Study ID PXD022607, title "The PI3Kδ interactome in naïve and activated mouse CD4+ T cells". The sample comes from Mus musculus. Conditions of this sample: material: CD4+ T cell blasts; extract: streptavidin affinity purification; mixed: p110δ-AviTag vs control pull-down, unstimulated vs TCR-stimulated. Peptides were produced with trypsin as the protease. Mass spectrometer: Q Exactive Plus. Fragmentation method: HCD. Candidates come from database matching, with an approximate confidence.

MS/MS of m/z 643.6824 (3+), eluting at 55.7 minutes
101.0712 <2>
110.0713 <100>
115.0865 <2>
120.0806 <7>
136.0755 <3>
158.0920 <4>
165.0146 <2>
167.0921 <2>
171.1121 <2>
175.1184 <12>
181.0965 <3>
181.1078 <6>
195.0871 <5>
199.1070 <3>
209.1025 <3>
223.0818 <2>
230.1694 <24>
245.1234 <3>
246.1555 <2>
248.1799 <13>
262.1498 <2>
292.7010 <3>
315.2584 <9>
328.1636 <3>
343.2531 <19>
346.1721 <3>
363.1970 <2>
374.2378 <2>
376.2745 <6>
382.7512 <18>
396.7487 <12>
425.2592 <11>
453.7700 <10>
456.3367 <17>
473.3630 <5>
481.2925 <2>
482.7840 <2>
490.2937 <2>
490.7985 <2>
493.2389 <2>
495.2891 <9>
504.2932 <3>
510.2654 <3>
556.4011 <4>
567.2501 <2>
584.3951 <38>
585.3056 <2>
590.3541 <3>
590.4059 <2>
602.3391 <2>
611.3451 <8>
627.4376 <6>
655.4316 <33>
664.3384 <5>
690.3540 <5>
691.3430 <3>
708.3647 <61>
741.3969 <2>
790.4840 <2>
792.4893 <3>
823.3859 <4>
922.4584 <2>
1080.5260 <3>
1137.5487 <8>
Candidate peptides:
1. [+229.1629]-IIQAHGGTVDPTFTSR, probability 0.99
Monoisotopic mass: 1928.0319 Da
Mass error: -3.4 ppm
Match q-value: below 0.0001
Protein match: PAX-interacting protein 1 (Paxip1, Q6NZQ4)
Position in protein: 619-634
Fragment assignments: 101.07 (immonium Q), 110.07 (immonium H), 120.08 (immonium F), 158.09 (y1-NH3), 167.09 (int HG-CO), 171.11 (int PT-CO), 175.12 (y1), 181.10 (int PT-H2O), 181.11 (int AH-CO), 195.09 (int HG), 199.11 (int PT), 209.10 (int AH), 230.17 (cleaved tag), 245.12 (y2-NH3), 262.15 (y2), 315.26 (a1), 343.25 (b1), 346.17 (y3-NH3), 363.20 (y3), 396.75 (b5^2+), 425.26 (b6^2+), 453.77 (b7^2+), 456.34 (b2), 493.24 (y4-NH3), 495.29 (b8-H2O^2+), 504.29 (b8^2+), 510.27 (y4), 556.40 (a3), 584.40 (b3), 602.34 (b10-H2O^2+), 611.35 (b10^2+), 627.44 (a4), 655.43 (b4), 690.35 (y6-H2O), 691.34 (y6-NH3), 708.36 (y6), 792.49 (b5), 823.39 (y7), 922.46 (y8), 1080.53 (y10), 1137.55 (y11)